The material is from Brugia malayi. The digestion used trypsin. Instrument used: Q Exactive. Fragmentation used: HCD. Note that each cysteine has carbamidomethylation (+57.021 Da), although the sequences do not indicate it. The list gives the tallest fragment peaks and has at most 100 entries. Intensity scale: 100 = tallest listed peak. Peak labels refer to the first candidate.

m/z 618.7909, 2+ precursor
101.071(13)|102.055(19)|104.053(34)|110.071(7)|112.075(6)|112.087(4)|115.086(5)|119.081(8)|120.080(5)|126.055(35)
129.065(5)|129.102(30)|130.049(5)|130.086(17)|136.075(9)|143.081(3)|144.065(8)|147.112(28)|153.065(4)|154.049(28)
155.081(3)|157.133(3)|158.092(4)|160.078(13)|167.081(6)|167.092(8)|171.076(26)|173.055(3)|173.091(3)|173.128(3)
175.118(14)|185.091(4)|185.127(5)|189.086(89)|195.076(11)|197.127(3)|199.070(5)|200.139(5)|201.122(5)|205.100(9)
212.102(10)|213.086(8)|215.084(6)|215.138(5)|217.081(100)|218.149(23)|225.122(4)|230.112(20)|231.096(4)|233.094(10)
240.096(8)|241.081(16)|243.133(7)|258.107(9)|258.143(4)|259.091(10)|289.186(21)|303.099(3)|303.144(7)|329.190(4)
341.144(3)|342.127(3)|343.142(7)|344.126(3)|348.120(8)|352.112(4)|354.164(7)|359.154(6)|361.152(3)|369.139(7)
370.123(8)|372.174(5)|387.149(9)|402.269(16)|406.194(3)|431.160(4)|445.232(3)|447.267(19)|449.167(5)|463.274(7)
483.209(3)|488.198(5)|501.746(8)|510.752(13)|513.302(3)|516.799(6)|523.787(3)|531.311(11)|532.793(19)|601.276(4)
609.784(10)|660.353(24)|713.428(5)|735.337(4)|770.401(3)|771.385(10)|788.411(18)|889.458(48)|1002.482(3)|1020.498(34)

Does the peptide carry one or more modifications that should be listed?
None to report.

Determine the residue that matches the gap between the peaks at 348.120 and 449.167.
The gap comes to 101.047. The residue that fits is threonine (T), residue mass 101.048.

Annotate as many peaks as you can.
mz,ion
101.071,imm. Q
102.055,imm. E
104.053,imm. M
115.086,internal AA-CO
129.102,y1-H2O
130.086,y1-NH3
143.081,internal AA
147.112,y1
157.133,internal LA-CO
185.127,internal LA
189.086,a2
199.070,b2-H2O
200.139,y2-H2O
201.122,y2-NH3
205.100,internal MT-CO
212.102,internal TQ-H2O
215.084,internal MT-H2O
215.138,internal EL-CO
217.081,b2
218.149,y2
225.122,internal EL-H2O
230.112,internal TQ
231.096,internal EE-CO
233.094,internal MT
240.096,internal QE-H2O
241.081,internal EE-H2O
243.133,internal EL
258.107,internal QE
259.091,internal EE
289.186,y3
341.144,internal TQE-H2O
343.142,internal MTQ-H2O
348.120,b3
354.164,internal EEL-H2O
359.154,internal TQE
361.152,internal MTQ
369.139,internal QEE-H2O
372.174,internal EEL
387.149,internal QEE
402.269,y4
431.160,b4-H2O
445.232,y8(2+)
449.167,b4
488.198,internal TQEE
501.746,y9-H2O(2+)
510.752,y9(2+)
513.302,y5-H2O
531.311,y5
609.784,parent-H2O(2+)
660.353,y6
770.401,y7-H2O
771.385,y7-NH3
788.411,y7
889.458,y8
1002.482,y9-H2O
1020.498,y9

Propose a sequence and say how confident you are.
SEMTQEELAAK (99%)

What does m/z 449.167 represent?
m/z: 449.167 | Ion: b4 | Description: the first 4 residues (SEMT), charge 1+